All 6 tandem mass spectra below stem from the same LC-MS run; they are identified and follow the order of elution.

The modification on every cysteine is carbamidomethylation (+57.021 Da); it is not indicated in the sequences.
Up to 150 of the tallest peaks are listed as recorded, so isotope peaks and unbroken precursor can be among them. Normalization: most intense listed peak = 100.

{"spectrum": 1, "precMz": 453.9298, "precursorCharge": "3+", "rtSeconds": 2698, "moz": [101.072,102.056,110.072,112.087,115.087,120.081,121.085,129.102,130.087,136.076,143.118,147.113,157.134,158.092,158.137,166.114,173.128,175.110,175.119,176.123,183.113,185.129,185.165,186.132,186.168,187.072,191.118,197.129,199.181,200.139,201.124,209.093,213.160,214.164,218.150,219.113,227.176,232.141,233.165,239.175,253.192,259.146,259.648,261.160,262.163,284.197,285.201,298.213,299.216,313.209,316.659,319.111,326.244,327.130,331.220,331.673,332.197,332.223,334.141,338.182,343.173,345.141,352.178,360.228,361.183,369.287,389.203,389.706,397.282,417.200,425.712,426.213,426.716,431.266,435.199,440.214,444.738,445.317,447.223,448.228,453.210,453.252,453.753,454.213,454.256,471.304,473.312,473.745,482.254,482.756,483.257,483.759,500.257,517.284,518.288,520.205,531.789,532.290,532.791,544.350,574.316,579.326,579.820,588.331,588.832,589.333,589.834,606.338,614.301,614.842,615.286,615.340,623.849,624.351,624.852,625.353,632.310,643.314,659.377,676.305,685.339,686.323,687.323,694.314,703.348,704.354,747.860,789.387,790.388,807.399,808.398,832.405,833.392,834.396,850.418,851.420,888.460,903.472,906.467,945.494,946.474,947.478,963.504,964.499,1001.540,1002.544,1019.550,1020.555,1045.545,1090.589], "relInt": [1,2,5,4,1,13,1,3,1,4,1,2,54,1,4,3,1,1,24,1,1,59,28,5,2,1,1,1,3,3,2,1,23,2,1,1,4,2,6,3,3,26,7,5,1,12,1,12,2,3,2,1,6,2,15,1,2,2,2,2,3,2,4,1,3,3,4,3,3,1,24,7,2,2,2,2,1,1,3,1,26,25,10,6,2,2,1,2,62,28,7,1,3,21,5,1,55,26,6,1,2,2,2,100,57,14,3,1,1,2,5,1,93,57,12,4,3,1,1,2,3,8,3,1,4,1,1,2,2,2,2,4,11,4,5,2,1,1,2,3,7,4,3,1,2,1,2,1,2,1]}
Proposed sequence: IALVLFADGERR, 99%
Precursor mass error: +0.4 ppm
Peaks accounted for:
102.056,immonium E
112.087,immonium R-NH3
120.081,immonium F
121.085,immonium F isotope
157.134,a2
158.092,y1-NH3
158.137,a2 isotope
166.114,y2^2+
175.119,y1
176.123,y1 isotope
185.129,b2
185.165,internal LV-CO
186.132,b2 isotope
186.168,internal LV-CO isotope
187.072,internal AD
191.118,internal FA-CO
213.160,internal LV
214.164,internal LV isotope
219.113,internal FA
233.165,internal LF-CO
259.146,y4^2+
259.648,y4^2+ isotope
261.160,internal LF
262.163,internal LF isotope
284.197,internal ALV
285.201,internal ALV isotope
298.213,b3
299.216,b3 isotope
313.209,y2-H2O
316.659,y5^2+
326.244,internal LVL
331.220,y2
332.197,internal LFA
332.223,y2 isotope
334.141,internal FAD
343.173,y6-H2O^2+
352.178,y6^2+
360.228,internal VLF
369.287,a4
397.282,b4
417.200,y7-NH3^2+
425.712,y7^2+
426.213,y7^2+ isotope
426.716,y7^2+ 2nd isotope
431.266,internal VLFA
447.223,internal LFAD
448.228,internal LFAD isotope
473.312,internal LVLF
473.745,y8-NH3^2+
482.254,y8^2+
482.756,y8^2+ isotope
483.257,y8^2+ 2nd isotope
483.759,y8^2+ 3rd isotope
500.257,y4-NH3
517.284,y4
518.288,y4 isotope
531.789,y9^2+
532.290,y9^2+ isotope
532.791,y9^2+ 2nd isotope
579.326,y10-H2O^2+
579.820,y10-NH3^2+
588.331,y10^2+
588.832,y10^2+ isotope
589.333,y10^2+ 2nd isotope
589.834,y10^2+ 3rd isotope
614.301,y5-H2O
614.842,y11-H2O^2+
615.286,y5-NH3
615.340,y11-H2O^2+ isotope
623.849,y11^2+
624.351,y11^2+ isotope
624.852,y11^2+ 2nd isotope
625.353,y11^2+ 3rd isotope
632.310,y5
685.339,y6-H2O
686.323,y6-NH3
687.323,y6-NH3 isotope
703.348,y6
704.354,y6 isotope
832.405,y7-H2O
833.392,y7-NH3
834.396,y7-NH3 isotope
850.418,y7
851.420,y7 isotope
945.494,y8-H2O
946.474,y8-NH3
947.478,y8-NH3 isotope
963.504,y8
964.499,y8 isotope
1045.545,y9-NH3

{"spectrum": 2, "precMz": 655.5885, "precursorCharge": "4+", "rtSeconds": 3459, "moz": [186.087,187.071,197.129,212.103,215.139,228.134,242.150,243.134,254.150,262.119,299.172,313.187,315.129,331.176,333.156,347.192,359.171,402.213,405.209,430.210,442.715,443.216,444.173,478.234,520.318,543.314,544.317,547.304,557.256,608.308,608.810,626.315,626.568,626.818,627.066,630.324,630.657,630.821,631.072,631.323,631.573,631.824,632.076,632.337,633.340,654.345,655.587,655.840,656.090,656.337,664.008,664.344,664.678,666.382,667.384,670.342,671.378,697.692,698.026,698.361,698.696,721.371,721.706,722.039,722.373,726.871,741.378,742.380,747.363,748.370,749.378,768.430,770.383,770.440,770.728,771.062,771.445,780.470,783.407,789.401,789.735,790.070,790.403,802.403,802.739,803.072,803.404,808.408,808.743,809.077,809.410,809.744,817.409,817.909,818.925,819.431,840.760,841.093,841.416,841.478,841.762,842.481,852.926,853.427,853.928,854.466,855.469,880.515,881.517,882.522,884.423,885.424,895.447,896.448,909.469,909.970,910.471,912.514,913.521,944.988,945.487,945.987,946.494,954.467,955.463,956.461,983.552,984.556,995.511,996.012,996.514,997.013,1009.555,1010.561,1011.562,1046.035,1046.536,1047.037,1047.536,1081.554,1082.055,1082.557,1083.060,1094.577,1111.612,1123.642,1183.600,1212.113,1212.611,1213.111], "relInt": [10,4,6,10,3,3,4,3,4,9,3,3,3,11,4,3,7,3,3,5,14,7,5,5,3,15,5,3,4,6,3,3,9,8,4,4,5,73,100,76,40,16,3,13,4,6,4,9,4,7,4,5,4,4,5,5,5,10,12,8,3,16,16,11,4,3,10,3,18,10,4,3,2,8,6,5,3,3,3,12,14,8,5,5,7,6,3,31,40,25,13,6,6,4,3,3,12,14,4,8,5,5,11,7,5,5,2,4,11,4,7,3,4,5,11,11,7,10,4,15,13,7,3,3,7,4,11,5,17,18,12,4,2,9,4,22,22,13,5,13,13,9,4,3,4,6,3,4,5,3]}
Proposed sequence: VPGGFATTALAFRDFLAHN(deam)NLTER, 98%
Precursor mass error: +0.3 ppm
Peaks accounted for:
197.129,b2
212.103,internal PGG
254.150,b3
262.119,internal GGF
333.156,internal GGFA
359.171,internal PGGF
405.209,y3
430.210,internal PGGFA
442.715,y7^2+
443.216,y7^2+ isotope
478.234,y8^2+
608.308,y10^2+
608.810,y10^2+ isotope
630.324,b7
630.821,y23^4+
631.072,y23^4+ isotope
631.323,y23^4+ 2nd isotope
631.573,y23^4+ 3rd isotope
632.337,y5
633.340,y5 isotope
655.587,precursor^4+
655.840,precursor^4+ isotope
656.090,precursor^4+ 2nd isotope
656.337,precursor^4+ 3rd isotope
664.008,y17^3+
664.344,y17^3+ isotope
664.678,y17^3+ 2nd isotope
697.692,y18^3+
698.026,y18^3+ isotope
698.361,y18^3+ 2nd isotope
698.696,y18^3+ 3rd isotope
721.371,y19^3+
721.706,y19^3+ isotope
722.039,y19^3+ 2nd isotope
722.373,y19^3+ 3rd isotope
747.363,y6
748.370,y6 isotope
749.378,y6 2nd isotope
789.401,y21^3+
789.735,y21^3+ isotope
790.070,y21^3+ 2nd isotope
790.403,y21^3+ 3rd isotope
802.403,b9
803.404,b9 isotope
808.408,y22^3+
808.743,y22^3+ isotope
809.077,y22^3+ 2nd isotope
809.410,y22^3+ 3rd isotope
817.409,y13^2+
817.909,y13^2+ isotope
840.760,y23^3+
841.093,y23^3+ isotope
852.926,y14^2+
853.427,y14^2+ isotope
853.928,y14^2+ 2nd isotope
884.423,y7
885.424,y7 isotope
909.469,y15^2+
909.970,y15^2+ isotope
910.471,y15^2+ 2nd isotope
944.988,y16^2+
945.487,y16^2+ isotope
945.987,y16^2+ 2nd isotope
946.494,y16^2+ 3rd isotope
955.463,y8
956.461,y8 isotope
995.511,y17^2+
996.012,y17^2+ isotope
996.514,y17^2+ 2nd isotope
997.013,y17^2+ 3rd isotope
1046.035,y18^2+
1046.536,y18^2+ isotope
1047.037,y18^2+ 2nd isotope
1047.536,y18^2+ 3rd isotope
1081.554,y19^2+
1082.055,y19^2+ isotope
1082.557,y19^2+ 2nd isotope
1083.060,y19^2+ 3rd isotope
1183.600,y21^2+
1212.113,y22^2+
1212.611,y22^2+ isotope
1213.111,y22^2+ 2nd isotope

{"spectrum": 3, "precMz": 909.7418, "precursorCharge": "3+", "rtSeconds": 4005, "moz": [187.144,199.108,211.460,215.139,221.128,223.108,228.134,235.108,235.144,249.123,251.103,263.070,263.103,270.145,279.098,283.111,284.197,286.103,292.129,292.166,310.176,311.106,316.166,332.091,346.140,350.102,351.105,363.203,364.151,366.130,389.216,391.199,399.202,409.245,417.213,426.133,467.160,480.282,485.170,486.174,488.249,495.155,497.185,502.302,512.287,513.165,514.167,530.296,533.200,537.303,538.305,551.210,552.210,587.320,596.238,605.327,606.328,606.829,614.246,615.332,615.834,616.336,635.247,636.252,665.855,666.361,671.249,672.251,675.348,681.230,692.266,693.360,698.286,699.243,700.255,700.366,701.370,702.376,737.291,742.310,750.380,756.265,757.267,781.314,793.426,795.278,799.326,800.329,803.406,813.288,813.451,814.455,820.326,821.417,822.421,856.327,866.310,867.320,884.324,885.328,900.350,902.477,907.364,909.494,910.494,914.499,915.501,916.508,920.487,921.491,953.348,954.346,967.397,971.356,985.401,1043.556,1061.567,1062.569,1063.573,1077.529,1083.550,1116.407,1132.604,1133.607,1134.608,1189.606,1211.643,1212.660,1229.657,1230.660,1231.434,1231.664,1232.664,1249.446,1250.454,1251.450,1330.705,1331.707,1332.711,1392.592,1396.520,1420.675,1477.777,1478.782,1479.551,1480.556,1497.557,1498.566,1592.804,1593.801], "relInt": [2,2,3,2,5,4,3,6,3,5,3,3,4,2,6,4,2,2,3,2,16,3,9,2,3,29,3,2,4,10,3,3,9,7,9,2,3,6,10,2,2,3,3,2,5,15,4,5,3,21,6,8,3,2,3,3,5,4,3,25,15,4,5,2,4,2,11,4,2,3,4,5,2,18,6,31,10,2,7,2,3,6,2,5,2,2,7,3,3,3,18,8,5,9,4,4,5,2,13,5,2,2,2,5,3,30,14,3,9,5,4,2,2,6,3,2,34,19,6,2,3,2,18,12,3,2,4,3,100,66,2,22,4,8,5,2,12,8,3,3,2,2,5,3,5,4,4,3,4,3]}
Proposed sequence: SDM(ox)YWGGASYDFTPAFTLYGAVYK selected as M+1, 99%
Peaks accounted for:
187.144,internal TL-CO
199.108,internal TP
215.139,internal TL
221.128,internal FT-CO
223.108,internal SY-CO
228.134,internal GAV
235.108,internal DF-CO
249.123,internal FT
251.103,internal SY
263.070,internal DM(ox)
263.103,internal DF
270.145,internal TPA
279.098,internal YD
283.111,internal M(ox)Y-CO
286.103,b3-CH4SO
292.129,internal YGA
292.166,y2-H2O
310.176,y2
311.106,internal M(ox)Y
316.166,internal PAF
332.091,b3-H2O
346.140,internal DFT-H2O
350.102,b3
351.105,b3 isotope
364.151,internal DFT
366.130,internal SYD
391.199,internal YGAV
409.245,y3
417.213,internal FTPA
426.133,internal DM(ox)Y
480.282,y4
485.170,a4
486.174,a4 isotope
495.155,b4-H2O
497.185,internal M(ox)YW
513.165,b4
514.167,b4 isotope
530.296,internal PAFTL
537.303,y5
538.305,y5 isotope
606.328,y11-H2O^2+
606.829,y11-H2O^2+ isotope
615.332,y11^2+
615.834,y11^2+ isotope
616.336,y11^2+ 2nd isotope
635.247,b5-CH4SO
636.252,b5-CH4SO isotope
665.855,y12^2+
666.361,y12^2+ isotope
671.249,a5
672.251,a5 isotope
681.230,b5-H2O
692.266,b6-CH4SO
693.360,internal PAFTLY
699.243,b5
700.366,y6
701.370,y6 isotope
702.376,y6 2nd isotope
756.265,b6
757.267,b6 isotope
795.278,b7-H2O
813.288,b7
813.451,y7
814.455,y7 isotope
820.326,b8-CH4SO
856.327,a8
866.310,b8-H2O
867.320,b8-H2O isotope
884.324,b8
885.328,b8 isotope
907.364,b9-CH4SO
914.499,y8
915.501,y8 isotope
916.508,y8 2nd isotope
953.348,b9-H2O
954.346,b9-H2O isotope
971.356,b9
1043.556,y9-H2O
1061.567,y9
1062.569,y9 isotope
1063.573,y9 2nd isotope
1116.407,b10-H2O
1132.604,y10
1133.607,y10 isotope
1134.608,y10 2nd isotope
1211.643,y11-H2O
1229.657,y11
1230.660,y11 isotope
1231.434,b11-H2O
1231.664,y11 2nd isotope
1232.664,y11 3rd isotope
1249.446,b11
1250.454,b11 isotope
1251.450,b11 2nd isotope
1330.705,y12
1331.707,y12 isotope
1332.711,y12 2nd isotope
1396.520,b12
1477.777,y13
1478.782,y13 isotope
1479.551,b13-H2O
1480.556,b13-H2O isotope
1497.557,b13
1498.566,b13 isotope
1592.804,y14
1593.801,y14 isotope

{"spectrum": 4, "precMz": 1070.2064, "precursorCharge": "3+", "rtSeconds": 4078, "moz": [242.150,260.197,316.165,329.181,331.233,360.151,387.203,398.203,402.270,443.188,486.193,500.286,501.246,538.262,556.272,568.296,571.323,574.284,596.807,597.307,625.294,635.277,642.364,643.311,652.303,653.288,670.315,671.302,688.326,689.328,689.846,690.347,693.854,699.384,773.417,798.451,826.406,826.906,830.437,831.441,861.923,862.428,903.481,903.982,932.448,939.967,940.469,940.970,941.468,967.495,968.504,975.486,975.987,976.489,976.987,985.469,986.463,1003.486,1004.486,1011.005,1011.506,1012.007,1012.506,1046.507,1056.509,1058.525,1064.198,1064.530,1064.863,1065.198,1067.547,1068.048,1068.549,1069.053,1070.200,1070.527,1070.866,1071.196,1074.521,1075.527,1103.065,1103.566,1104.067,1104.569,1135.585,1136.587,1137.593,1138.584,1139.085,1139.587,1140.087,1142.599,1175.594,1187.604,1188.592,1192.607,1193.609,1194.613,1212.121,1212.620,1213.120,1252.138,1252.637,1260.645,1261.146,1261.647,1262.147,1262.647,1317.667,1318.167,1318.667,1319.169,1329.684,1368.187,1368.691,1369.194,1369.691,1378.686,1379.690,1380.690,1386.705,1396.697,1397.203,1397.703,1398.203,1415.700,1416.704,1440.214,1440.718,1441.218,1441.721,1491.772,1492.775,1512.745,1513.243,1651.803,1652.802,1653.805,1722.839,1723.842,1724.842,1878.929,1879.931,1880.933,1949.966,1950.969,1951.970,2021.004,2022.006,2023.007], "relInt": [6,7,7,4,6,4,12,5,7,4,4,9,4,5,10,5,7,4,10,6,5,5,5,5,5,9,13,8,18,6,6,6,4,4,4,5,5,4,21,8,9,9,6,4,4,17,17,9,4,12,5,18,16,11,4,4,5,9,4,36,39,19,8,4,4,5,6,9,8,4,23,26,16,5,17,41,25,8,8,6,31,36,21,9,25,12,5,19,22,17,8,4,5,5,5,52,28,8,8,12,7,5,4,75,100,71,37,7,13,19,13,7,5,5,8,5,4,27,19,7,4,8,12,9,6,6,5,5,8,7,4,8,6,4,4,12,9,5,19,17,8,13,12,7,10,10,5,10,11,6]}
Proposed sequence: LAGSSGTNPFAAIAAGVACLWGPAHGGANEAALK selected as M+1, 99%
Peaks accounted for:
242.150,b3
260.197,y2
316.165,internal PFA
329.181,b4
331.233,y3
360.151,internal SGTN
387.203,internal PFAA
398.203,b5-H2O
402.270,y4
500.286,internal PFAAI
556.272,b7-H2O
568.296,y12^2+
571.323,internal PFAAIA
574.284,b7
596.807,y13^2+
597.307,y13^2+ isotope
670.315,b8-H2O
671.302,b8-NH3
688.326,b8
689.328,b8 isotope
689.846,y14^2+
690.347,y14^2+ isotope
773.417,y8
826.406,y16^2+
826.906,y16^2+ isotope
830.437,y9
831.441,y9 isotope
861.923,y17^2+
862.428,y17^2+ isotope
932.448,b10
939.967,y19^2+
940.469,y19^2+ isotope
940.970,y19^2+ 2nd isotope
941.468,y19^2+ 3rd isotope
967.495,y10
968.504,y10 isotope
975.486,y20^2+
975.987,y20^2+ isotope
976.489,y20^2+ 2nd isotope
976.987,y20^2+ 3rd isotope
985.469,b11-H2O
986.463,b11-NH3
1003.486,b11
1004.486,b11 isotope
1011.005,y21^2+
1011.506,y21^2+ isotope
1012.007,y21^2+ 2nd isotope
1012.506,y21^2+ 3rd isotope
1056.509,b12-H2O
1064.198,precursor-NH3^3+
1064.530,precursor-NH3^3+ isotope
1064.863,precursor-NH3^3+ 2nd isotope
1065.198,precursor-NH3^3+ 3rd isotope
1067.547,y22^2+
1068.048,y22^2+ isotope
1068.549,y22^2+ 2nd isotope
1069.053,y22^2+ 3rd isotope
1074.521,b12
1075.527,b12 isotope
1103.065,y23^2+
1103.566,y23^2+ isotope
1104.067,y23^2+ 2nd isotope
1104.569,y23^2+ 3rd isotope
1135.585,y12
1136.587,y12 isotope
1137.593,y12 2nd isotope
1138.584,y24^2+
1139.085,y24^2+ isotope
1139.587,y24^2+ 2nd isotope
1140.087,y24^2+ 3rd isotope
1187.604,b13
1192.607,y13
1193.609,y13 isotope
1194.613,y13 2nd isotope
1212.121,y25^2+
1212.620,y25^2+ isotope
1213.120,y25^2+ 2nd isotope
1252.138,y26-NH3^2+
1252.637,y26-NH3^2+ isotope
1260.645,y26^2+
1261.146,y26^2+ isotope
1261.647,y26^2+ 2nd isotope
1262.147,y26^2+ 3rd isotope
1317.667,y27^2+
1318.167,y27^2+ isotope
1318.667,y27^2+ 2nd isotope
1319.169,y27^2+ 3rd isotope
1329.684,b15
1368.187,y28^2+
1368.691,y28^2+ isotope
1369.194,y28^2+ 2nd isotope
1369.691,y28^2+ 3rd isotope
1378.686,y14
1379.690,y14 isotope
1380.690,y14 2nd isotope
1386.705,b16
1396.697,y29^2+
1397.203,y29^2+ isotope
1397.703,y29^2+ 2nd isotope
1398.203,y29^2+ 3rd isotope
1440.214,y30^2+
1440.718,y30^2+ isotope
1441.218,y30^2+ 2nd isotope
1441.721,y30^2+ 3rd isotope
1491.772,y15
1492.775,y15 isotope
1651.803,y16
1652.802,y16 isotope
1653.805,y16 2nd isotope
1722.839,y17
1723.842,y17 isotope
1724.842,y17 2nd isotope
1878.929,y19
1879.931,y19 isotope
1880.933,y19 2nd isotope
1949.966,y20
1950.969,y20 isotope
1951.970,y20 2nd isotope
2021.004,y21
2022.006,y21 isotope
2023.007,y21 2nd isotope

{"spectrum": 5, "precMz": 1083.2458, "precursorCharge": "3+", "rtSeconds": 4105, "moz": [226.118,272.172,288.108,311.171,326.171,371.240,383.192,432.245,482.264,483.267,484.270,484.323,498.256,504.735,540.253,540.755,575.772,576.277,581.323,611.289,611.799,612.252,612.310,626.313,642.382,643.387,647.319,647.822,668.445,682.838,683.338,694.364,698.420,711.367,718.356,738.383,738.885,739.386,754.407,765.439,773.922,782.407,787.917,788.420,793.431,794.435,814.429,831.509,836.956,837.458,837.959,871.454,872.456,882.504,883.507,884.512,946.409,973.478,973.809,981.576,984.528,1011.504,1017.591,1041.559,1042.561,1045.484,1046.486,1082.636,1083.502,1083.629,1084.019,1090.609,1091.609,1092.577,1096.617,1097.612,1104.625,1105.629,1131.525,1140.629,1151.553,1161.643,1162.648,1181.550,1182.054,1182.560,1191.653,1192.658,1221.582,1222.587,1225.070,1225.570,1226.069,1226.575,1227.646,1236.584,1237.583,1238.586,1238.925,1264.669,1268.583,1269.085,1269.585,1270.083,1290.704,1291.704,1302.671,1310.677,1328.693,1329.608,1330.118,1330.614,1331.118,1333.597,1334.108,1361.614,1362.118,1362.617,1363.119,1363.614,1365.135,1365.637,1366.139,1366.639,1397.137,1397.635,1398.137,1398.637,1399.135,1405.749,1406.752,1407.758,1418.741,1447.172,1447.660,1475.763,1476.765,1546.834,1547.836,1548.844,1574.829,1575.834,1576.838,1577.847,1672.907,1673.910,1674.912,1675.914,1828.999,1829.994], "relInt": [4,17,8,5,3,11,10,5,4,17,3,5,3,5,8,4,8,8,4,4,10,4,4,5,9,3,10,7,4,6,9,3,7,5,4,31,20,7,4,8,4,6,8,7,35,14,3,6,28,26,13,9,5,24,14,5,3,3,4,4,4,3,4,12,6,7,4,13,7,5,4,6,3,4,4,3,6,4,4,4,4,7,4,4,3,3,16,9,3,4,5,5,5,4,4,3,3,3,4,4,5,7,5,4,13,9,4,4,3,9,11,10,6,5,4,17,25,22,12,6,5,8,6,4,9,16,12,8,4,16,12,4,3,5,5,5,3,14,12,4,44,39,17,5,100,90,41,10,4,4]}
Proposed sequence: RSPAAPNVPSLAEQGVPGIDVSSWYALLVPR selected as M+1, 90%
Peaks accounted for:
272.172,y2
311.171,internal PNV
371.240,y3
383.192,internal PGID
482.264,internal PGIDV
483.267,b5
484.270,b5 isotope
484.323,y4
498.256,internal PSLAE
581.323,b12^2+
626.313,internal PSLAEQ
668.445,y6
694.364,b7
738.383,b15^2+
738.885,b15^2+ isotope
739.386,b15^2+ 2nd isotope
765.439,a8
787.917,b16^2+
788.420,b16^2+ isotope
793.431,b8
794.435,b8 isotope
831.509,y7
836.956,y15^2+
837.458,y15^2+ isotope
837.959,y15^2+ 2nd isotope
1017.591,y8
1090.609,b11
1091.609,b11 isotope
1104.625,y9
1105.629,y9 isotope
1161.643,b12
1162.648,b12 isotope
1191.653,y10
1192.658,y10 isotope
1227.646,y23^2+
1405.749,y12
1406.752,y12 isotope
1407.758,y12 2nd isotope
1418.741,b14
1475.763,b15
1476.765,b15 isotope
1546.834,a16
1547.836,a16 isotope
1548.844,a16 2nd isotope
1574.829,b16
1575.834,b16 isotope
1576.838,b16 2nd isotope
1577.847,b16 3rd isotope
1672.907,y15
1673.910,y15 isotope
1674.912,y15 2nd isotope
1675.914,y15 3rd isotope
1828.999,y17
1829.994,y17 isotope

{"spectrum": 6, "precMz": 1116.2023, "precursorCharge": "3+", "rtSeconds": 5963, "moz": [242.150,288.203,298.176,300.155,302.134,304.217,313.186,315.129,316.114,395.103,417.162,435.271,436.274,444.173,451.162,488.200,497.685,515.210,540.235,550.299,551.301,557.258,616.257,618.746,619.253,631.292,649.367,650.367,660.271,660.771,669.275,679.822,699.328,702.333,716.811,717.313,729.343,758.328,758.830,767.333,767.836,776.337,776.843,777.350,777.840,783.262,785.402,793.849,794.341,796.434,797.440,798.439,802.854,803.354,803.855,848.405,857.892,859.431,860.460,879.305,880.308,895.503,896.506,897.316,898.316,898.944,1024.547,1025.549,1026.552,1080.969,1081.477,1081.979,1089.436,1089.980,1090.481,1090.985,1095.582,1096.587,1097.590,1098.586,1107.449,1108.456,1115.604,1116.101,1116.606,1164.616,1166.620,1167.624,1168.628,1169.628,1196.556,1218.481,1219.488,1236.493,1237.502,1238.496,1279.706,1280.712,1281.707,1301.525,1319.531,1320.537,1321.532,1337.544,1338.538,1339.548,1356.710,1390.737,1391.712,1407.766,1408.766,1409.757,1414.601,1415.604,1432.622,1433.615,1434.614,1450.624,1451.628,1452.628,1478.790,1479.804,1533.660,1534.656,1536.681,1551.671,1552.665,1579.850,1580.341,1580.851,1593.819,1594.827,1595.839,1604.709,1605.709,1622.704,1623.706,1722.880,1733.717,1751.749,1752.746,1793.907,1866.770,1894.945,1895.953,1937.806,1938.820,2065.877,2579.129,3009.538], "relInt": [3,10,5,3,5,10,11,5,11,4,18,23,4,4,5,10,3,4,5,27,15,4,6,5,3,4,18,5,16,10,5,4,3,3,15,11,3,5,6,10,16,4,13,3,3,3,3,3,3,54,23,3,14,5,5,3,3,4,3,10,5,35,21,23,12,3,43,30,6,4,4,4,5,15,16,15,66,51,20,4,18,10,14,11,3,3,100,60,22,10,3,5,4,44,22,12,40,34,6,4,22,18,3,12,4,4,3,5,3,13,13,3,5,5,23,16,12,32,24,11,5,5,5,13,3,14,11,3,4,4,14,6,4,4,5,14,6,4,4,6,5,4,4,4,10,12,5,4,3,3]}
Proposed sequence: CGN(deam)GGISHN(deam)PLETITAEDAQLAAEVFVDFLR, 85%
Precursor mass error: +0.8 ppm
Peaks accounted for:
242.150,internal QL
288.203,y2
300.155,internal AEV
302.134,internal TAE
313.186,internal AQL
315.129,internal DAQ
316.114,internal AED
417.162,internal TAED
435.271,y3
436.274,y3 isotope
444.173,internal EDAQ
550.299,y4
551.301,y4 isotope
649.367,y5
650.367,y5 isotope
796.434,y6
797.440,y6 isotope
798.439,y6 2nd isotope
895.503,y7
896.506,y7 isotope
1024.547,y8
1025.549,y8 isotope
1026.552,y8 2nd isotope
1095.582,y9
1096.587,y9 isotope
1097.590,y9 2nd isotope
1098.586,y9 3rd isotope
1166.620,y10
1167.624,y10 isotope
1168.628,y10 2nd isotope
1169.628,y10 3rd isotope
1279.706,y11
1280.712,y11 isotope
1281.707,y11 2nd isotope
1339.548,b13
1390.737,y12-NH3
1407.766,y12
1408.766,y12 isotope
1409.757,y12 2nd isotope
1478.790,y13
1479.804,y13 isotope
1593.819,y14
1594.827,y14 isotope
1595.839,y14 2nd isotope
1722.880,y15
1793.907,y16
1894.945,y17

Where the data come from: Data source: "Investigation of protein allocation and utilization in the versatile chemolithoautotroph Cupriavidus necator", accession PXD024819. The sample under study is from Cupriavidus necator H16. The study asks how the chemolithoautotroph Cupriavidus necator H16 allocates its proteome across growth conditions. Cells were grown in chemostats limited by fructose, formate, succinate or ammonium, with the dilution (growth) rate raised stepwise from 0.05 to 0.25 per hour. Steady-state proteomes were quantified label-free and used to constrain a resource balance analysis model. Proteolysis: trypsin. Note that the data were acquired on Q Exactive HF with HCD fragmentation.